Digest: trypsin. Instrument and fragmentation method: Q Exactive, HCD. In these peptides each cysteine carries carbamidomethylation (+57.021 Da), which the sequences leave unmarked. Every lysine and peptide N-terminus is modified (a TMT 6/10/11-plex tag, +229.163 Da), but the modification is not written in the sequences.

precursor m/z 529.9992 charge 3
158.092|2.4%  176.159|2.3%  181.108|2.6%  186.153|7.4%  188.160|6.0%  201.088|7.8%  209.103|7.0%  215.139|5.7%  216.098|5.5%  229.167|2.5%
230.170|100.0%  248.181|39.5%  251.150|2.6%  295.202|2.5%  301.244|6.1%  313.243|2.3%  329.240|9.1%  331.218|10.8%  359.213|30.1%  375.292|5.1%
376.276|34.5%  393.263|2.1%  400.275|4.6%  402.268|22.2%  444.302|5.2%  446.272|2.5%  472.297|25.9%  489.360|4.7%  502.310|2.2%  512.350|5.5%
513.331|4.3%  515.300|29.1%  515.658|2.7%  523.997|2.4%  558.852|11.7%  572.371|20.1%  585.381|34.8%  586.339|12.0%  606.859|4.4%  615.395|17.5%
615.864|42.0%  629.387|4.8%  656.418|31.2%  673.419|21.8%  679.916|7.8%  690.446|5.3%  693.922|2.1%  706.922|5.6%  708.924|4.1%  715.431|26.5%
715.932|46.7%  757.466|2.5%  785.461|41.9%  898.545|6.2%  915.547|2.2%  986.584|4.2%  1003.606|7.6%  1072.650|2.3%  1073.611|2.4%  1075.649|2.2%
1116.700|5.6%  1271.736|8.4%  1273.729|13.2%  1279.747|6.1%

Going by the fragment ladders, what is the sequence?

Precursor at m/z 529.9992 and 3+, hence neutral mass 1586.976 Da.

y series (read from the C-terminus; start 19.018, water plus a proton):
y1 376.276: +357.258 = K(+229.16)
y 690.446: +314.170 = unidentified residues
y 1003.606: +313.160 = unidentified residues
y 1116.700: +113.094 = L/I
Delta mass, final y ion to intact peptide (MH+): 471.28 = possibly E + L/I, or N + Q, after taking off the terminal +229.16 (order not shown)

Here is the b series, read from the N-terminus and starting from a proton (1.007):
b1 359.213: +358.206 = E with the terminal +229.16
b2 472.297: +113.084 = L/I
b3 585.381: +113.084 = L/I
b4 656.418: +71.037 = A
b5 785.461: +129.043 = E
b6 898.545: +113.084 = L/I

Putting the steps together: ELLAEL<314.170>K. This is not a full sequence. L is written for L/I.

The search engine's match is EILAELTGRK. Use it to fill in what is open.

- TGR: calculated 314.170, observed 314.170
The whole peptide comes to 1586.976 Da, against 1586.976 measured.

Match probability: 0.99
Annotated peaks:
* 201.088 = int AE
* 215.139 = int LT
* 230.170 = cleaved tag
* 295.202 = y3 2+
* 331.218 = a1
* 359.213 = b1
* 376.276 = y1
* 393.263 = y5-H2O 2+
* 402.268 = y5 2+
* 444.302 = a2
* 472.297 = b2
* 502.310 = y7 2+
* 523.997 = p-H2O 3+
* 558.852 = y8 2+
* 572.371 = y3-NH3
* 585.381 = b3
* 606.859 = b9 2+
* 615.395 = y9 2+
* 656.418 = b4
* 673.419 = y4-NH3
* 690.446 = y4
* 757.466 = a5
* 785.461 = b5
* 898.545 = b6
* 915.547 = y6-NH3
* 986.584 = y7-NH3
* 1003.606 = y7
* 1116.700 = y8